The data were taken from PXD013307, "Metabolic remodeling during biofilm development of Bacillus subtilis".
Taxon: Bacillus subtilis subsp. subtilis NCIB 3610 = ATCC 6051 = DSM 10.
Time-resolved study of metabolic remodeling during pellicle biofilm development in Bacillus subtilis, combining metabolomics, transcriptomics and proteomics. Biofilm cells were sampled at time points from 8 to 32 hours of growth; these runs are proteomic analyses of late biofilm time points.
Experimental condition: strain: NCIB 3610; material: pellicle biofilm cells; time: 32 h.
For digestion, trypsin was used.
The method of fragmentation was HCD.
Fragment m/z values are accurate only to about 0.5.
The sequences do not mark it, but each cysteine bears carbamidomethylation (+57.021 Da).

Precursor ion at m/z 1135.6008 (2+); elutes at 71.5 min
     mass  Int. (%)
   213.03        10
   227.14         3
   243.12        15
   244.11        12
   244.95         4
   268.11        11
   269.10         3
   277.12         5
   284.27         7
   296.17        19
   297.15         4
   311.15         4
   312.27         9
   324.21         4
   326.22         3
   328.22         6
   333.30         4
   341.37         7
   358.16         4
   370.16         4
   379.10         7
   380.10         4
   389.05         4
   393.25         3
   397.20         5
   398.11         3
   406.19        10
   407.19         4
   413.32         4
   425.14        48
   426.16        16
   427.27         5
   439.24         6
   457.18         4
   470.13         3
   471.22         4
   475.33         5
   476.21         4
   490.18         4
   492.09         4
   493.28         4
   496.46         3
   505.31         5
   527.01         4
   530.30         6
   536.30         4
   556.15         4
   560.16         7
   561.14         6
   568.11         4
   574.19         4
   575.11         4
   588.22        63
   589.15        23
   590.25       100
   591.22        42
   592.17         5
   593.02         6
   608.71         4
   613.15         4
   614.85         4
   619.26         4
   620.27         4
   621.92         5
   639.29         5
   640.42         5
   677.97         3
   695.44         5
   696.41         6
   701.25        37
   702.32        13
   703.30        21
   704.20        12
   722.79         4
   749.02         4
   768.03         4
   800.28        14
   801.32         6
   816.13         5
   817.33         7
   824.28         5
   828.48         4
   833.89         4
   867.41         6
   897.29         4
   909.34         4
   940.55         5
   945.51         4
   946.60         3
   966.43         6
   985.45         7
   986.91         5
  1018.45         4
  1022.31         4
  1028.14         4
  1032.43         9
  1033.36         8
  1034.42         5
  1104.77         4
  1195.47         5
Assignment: (pyro)-QALEYLVQGGPVSEILPNGFR
Estimated confidence: 0.99
Alternatives: none
PTMs: cyclisation to pyroglutamate on the N-terminus; Theoretical neutral mass: 2269.1743 Da; Error: +5.6 ppm; Intensity explained: 54%; Bond coverage: 11 of 20; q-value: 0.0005; Precursor neutral mass: 2269.187 Da
Fragment annotation: 268.11 (a(3)), 296.17 (b(3)), 379.10 (y(3)), 397.20 (a(4)), 425.14 (b(4)), 426.16 (b(4) isotope), 588.22 (b(5)), 589.15 (b(5) isotope), 590.25 (y(5)), 591.22 (y(5) isotope), 701.25 (b(6)), 702.32 (b(6) isotope), 703.30 (y(6)), 704.20 (y(6) isotope), 800.28 (b(7)), 801.32 (b(7) isotope), 945.51 (y(8)), 985.45 (b(9)), 1032.43 (y(9))